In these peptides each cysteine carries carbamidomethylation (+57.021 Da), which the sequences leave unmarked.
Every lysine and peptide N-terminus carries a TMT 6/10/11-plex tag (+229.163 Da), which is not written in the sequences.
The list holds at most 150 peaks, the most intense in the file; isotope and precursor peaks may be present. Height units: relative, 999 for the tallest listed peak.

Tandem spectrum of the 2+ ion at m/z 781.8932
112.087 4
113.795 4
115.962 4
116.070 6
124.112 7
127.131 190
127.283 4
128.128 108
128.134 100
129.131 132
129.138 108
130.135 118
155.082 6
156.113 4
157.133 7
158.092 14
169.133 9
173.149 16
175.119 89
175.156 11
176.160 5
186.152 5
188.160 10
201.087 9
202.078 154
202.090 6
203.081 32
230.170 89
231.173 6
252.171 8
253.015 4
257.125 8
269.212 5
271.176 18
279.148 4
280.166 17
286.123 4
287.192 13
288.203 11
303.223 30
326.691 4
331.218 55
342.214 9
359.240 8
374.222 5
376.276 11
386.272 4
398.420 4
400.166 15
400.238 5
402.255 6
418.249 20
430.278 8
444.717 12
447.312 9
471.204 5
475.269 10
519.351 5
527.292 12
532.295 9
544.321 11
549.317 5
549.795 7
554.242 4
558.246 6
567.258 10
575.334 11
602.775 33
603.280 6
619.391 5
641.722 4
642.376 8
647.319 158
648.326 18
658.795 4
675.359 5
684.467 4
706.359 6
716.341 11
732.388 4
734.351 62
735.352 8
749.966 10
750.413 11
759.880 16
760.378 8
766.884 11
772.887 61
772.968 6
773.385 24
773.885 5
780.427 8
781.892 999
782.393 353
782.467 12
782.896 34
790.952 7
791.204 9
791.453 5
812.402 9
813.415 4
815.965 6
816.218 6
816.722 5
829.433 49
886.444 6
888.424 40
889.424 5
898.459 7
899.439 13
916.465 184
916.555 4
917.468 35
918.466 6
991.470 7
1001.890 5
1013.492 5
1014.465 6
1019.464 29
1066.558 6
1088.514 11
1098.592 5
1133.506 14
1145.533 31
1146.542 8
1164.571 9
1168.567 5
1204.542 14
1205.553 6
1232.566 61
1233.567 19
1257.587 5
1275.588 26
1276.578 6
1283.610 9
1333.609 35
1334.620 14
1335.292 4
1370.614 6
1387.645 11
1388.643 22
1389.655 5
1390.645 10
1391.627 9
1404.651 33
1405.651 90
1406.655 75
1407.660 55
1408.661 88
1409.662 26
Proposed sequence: TSGGDSPGMNAALR, 0.99
Elemental formula: C60[13C]4H108N19[15N]O23S
Error: -0.2 ppm
Cleavages seen: 13 of 13
Fragment matches:
Imm-R-NH3	112.087
tag reporter	127.131
tag reporter	128.128
tag reporter	128.134
tag reporter	129.131
tag reporter	129.138
tag reporter	130.135
int(PG)	155.082
y1-NH3+	158.092
y1+	175.119
cleaved tag	230.170
cleaved tag iso1	231.173
int(NAA)	257.125
y2-NH3+	271.176
int(PGM)	286.123
y2+	288.203
a1+	303.223
b1+	331.218
y3-NH3+	342.214
y3+	359.240
int(PGMN)	400.166
b2-H2O+	400.238
b2+	418.249
y4+	430.278
int(PGMNA)	471.204
b3+	475.269
y5-NH3+	527.292
b4+	532.295
y5+	544.321
b5+	647.319
b5+ iso1	648.326
y6+	675.359
a6+	706.359
b6-H2O+	716.341
y7+	732.388
b6+	734.351
b6+ iso1	735.352
prec-H2O++	772.887
prec-H2O++ iso1	773.385
prec-H2O++ iso2	773.885
prec++	781.892
prec++ iso1	782.393
prec++ iso2	782.896
y8-NH3+	812.402
y8+	829.433
b8+	888.424
b8+ iso1	889.424
y9-H2O+	898.459
y9-NH3+	899.439
y9+	916.465
y9+ iso1	917.468
y9+ iso2	918.466
a9+	991.470
y10-NH3+	1014.465
b9+	1019.464
y11+	1088.514
b10+	1133.506
y12+	1145.533
y12+ iso1	1146.542
b11+	1204.542
b11+ iso1	1205.553
y13+	1232.566
y13+ iso1	1233.567
b12+	1275.588

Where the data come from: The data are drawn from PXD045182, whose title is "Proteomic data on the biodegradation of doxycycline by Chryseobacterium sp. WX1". Derived from Chryseobacterium sp. P567. Sample details: strain: WX1; material: cells; time: 24 h; medium: doxycycline degradation medium. Digestion of the proteins employed trypsin. Measured on Orbitrap Exploris 480 (HCD).